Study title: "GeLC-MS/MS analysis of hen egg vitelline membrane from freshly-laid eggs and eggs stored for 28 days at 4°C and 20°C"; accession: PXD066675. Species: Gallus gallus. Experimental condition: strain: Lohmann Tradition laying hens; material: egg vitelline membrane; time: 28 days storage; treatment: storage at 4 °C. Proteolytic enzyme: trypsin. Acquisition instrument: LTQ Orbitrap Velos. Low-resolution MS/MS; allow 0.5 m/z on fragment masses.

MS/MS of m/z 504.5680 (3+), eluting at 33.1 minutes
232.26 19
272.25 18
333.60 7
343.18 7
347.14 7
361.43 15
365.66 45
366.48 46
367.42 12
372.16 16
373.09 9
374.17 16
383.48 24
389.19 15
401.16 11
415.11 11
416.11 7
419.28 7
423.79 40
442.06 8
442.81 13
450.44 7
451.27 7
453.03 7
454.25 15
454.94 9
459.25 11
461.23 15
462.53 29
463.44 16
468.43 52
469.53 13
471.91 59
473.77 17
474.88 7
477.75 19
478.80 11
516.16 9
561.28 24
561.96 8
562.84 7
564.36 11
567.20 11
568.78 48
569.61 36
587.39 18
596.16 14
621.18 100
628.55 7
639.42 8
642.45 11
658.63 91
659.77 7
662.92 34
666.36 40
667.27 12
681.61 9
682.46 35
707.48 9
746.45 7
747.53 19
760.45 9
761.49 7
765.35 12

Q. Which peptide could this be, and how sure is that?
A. HGEDAGVVC(cam)SDIPR (0.95)

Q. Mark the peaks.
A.
ion	m/z
b12^2	621.18
y7^2	423.79
b7	666.36
b8^2	383.48
y6	747.53
y5	587.39
y2	272.25
b8	765.35
b7 isotope	667.27
b11^2	564.36
b6	567.20
b7^2	333.60

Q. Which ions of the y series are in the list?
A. y2, y5, y6 and y7.

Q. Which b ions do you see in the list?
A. b6, b7, b8, b11 and b12.